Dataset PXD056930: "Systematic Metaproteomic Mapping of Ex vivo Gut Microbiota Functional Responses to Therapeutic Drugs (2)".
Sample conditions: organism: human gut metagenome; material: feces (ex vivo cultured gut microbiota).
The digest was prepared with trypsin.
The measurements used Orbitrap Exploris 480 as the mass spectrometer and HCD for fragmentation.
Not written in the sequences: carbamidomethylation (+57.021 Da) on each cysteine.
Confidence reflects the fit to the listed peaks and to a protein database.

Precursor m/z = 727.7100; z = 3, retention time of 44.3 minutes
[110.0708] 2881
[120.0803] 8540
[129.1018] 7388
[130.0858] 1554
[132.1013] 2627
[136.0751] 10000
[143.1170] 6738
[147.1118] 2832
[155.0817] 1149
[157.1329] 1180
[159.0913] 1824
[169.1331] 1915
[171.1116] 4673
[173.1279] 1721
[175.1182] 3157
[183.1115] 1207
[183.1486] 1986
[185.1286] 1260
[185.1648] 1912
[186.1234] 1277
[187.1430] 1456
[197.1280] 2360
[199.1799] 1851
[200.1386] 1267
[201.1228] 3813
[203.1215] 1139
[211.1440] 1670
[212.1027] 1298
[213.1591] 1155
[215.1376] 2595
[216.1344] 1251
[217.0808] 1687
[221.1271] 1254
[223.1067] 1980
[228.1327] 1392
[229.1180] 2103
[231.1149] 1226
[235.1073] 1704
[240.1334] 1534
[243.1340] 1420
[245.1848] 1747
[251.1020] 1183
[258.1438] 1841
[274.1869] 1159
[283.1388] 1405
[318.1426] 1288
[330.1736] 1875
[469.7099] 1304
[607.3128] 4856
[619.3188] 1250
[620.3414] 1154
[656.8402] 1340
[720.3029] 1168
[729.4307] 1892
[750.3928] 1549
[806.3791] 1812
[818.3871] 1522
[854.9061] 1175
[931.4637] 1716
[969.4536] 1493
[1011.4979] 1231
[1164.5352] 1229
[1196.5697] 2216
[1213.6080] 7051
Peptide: GISYTFSIVPNALGKDDEVR
How sure: 0.90
Lower-ranked matches: none close
Molecular formula: C97H153N25O32
Precursor mass error: -1.5 ppm
Bonds covered: 8 of 19
Specificity: one end was not made by the enzyme
Order not fixed by the main ion series: G1-I2, Y4-I8, P10-A12, G14-E18
What each peak is: imm(Y) (136.0751) | imm(F) (120.0803) | y11 (1213.6080) | a2 (143.1170) | y11^2+ (607.3128) | b2 (171.1116) | y1 (175.1182) | y11-NH3 (1196.5697) | b3 (258.1438) | y8 (931.4637) | b3-H2O (240.1334) | y7 (818.3871) | int(PNA) (283.1388) | y12^2+ (656.8402) | y2 (274.1869)